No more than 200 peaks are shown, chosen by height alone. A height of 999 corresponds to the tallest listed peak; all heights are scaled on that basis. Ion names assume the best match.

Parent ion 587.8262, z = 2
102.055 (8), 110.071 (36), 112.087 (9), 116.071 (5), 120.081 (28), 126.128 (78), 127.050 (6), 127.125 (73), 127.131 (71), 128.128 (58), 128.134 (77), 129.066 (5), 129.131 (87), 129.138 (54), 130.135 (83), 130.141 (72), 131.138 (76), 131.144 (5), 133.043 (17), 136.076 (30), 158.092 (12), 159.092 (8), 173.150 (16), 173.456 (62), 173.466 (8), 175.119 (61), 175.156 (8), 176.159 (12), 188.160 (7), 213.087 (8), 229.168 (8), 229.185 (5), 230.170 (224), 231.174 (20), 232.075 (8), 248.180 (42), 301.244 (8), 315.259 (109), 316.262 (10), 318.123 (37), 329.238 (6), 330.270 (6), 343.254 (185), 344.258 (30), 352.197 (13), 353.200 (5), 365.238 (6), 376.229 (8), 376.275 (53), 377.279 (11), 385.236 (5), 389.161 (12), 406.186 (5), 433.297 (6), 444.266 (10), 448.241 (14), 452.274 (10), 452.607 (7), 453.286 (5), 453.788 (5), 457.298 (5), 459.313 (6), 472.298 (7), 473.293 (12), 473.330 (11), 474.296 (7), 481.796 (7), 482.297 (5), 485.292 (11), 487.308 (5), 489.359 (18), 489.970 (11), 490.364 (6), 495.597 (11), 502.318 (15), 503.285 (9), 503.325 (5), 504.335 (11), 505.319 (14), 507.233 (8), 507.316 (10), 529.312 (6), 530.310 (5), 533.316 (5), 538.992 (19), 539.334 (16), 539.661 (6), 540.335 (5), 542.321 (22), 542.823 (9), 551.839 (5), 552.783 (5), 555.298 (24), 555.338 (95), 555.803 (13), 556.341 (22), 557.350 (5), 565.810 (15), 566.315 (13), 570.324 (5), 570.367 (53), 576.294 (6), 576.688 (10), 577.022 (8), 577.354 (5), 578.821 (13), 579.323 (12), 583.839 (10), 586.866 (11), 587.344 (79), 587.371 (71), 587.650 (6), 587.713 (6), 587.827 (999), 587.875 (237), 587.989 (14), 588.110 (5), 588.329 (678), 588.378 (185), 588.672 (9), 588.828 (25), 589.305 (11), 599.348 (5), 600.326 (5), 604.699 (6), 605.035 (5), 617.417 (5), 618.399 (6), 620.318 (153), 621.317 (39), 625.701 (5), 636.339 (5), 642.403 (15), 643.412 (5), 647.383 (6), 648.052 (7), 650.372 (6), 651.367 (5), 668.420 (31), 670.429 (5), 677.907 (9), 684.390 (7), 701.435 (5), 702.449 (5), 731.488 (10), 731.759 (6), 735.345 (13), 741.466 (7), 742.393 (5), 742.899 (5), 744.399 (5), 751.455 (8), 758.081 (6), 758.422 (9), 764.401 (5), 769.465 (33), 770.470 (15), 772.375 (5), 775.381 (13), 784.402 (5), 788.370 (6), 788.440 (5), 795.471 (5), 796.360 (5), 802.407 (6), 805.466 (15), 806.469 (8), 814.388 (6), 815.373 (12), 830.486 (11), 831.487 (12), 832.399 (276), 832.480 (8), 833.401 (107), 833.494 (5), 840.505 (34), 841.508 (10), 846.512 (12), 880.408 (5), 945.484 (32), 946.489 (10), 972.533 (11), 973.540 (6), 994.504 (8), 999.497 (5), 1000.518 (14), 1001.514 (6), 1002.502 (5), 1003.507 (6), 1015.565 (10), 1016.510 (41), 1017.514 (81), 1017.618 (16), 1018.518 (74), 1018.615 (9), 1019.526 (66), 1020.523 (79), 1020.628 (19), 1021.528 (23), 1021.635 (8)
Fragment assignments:
112.087: Imm-R-NH3
126.128: reporter
127.125: reporter
127.131: reporter
128.128: reporter
128.134: reporter
129.131: reporter
129.138: reporter
130.135: reporter
130.141: reporter
131.138: reporter
131.144: reporter
133.043: Imm-C(cam)
158.092: y1-NH3
175.119: y1
213.087: internal PD
230.170: whole tag
231.174: whole tag 13C
232.075: internal AC[Carbamidomethyl]
315.259: a1
316.262: a1 13C
318.123: y2-NH3
343.254: b1
344.258: b1 13C
389.161: y3-NH3
406.186: y3
507.233: y4
555.338: b3
556.341: b3 13C
578.821: precursor-H2O++
579.323: precursor-H2O++ 13C
587.827: precursor++
620.318: y5
621.317: y5 13C
668.420: b4
735.345: y6
741.466: a5
751.455: b5-H2O
769.465: b5
770.470: b5 13C
814.388: y7-H2O
815.373: y7-NH3
832.399: y7
833.401: y7 13C
840.505: b6
841.508: b6 13C
Peptide: [TMT6plex]-LPDLTAC[Carbamidomethyl]R
P(correct): 0.99
Modifications: a TMT 6/10/11-plex tag on the N-terminus and carbamidomethylation on C7
Formula: C47[13C]4H88N13[15N]O15S
Error: -0.0 ppm
Explained intensity: 52%
Cleavages seen: 7 of 7
Taxon: Homo sapiens
Measured neutral mass: 1173.638 Da

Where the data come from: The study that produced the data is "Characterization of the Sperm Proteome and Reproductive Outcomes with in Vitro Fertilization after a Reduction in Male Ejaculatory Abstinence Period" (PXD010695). This one is from Homo sapiens. Digest: trypsin. Instrument and fragmentation method: Orbitrap Fusion, HCD.